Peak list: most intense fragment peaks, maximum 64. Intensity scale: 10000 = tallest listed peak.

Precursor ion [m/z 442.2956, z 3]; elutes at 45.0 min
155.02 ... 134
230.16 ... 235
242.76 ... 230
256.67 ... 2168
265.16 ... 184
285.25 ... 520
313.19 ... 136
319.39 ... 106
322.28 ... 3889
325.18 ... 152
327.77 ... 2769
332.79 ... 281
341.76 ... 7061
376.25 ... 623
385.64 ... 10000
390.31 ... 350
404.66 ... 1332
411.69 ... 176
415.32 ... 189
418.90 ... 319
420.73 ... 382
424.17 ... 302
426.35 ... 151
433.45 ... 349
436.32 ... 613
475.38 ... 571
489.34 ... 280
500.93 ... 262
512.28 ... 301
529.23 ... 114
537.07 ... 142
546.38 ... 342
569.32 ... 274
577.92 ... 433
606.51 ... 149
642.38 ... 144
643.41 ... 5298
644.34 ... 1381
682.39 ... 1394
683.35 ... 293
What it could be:
  LGPGK[TMT6plex]PGLK[TMT6plex], probability 0.99
PTMs: a TMT 6/10/11-plex tag on K5 and a TMT 6/10/11-plex tag on K9; Formula: C56[13C]8H111N13[15N]2O14; Error: +0.4 ppm; Precursor neutral mass: 1323.865 Da
Ions assigned:
y4++	322.28
b4	325.18
b5-H2O++	332.79
b5++	341.76
y1	376.25
y7+++	385.64
b6++	390.31
y8+++	404.66
b7++	418.90
b8++	475.38
y2	489.34
y5++	500.93
y3	546.38
y7++	577.92
y4	643.41
y4 iso1	644.34
b5	682.39
b5 iso1	683.35

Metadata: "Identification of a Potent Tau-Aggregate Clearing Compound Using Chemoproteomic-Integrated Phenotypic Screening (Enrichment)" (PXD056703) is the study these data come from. Sample from Homo sapiens. The digesting enzyme was trypsin. MS2 spectra: CID, acquired on Orbitrap Fusion Lumos. Low-resolution MS/MS; allow 0.5 m/z on fragment masses.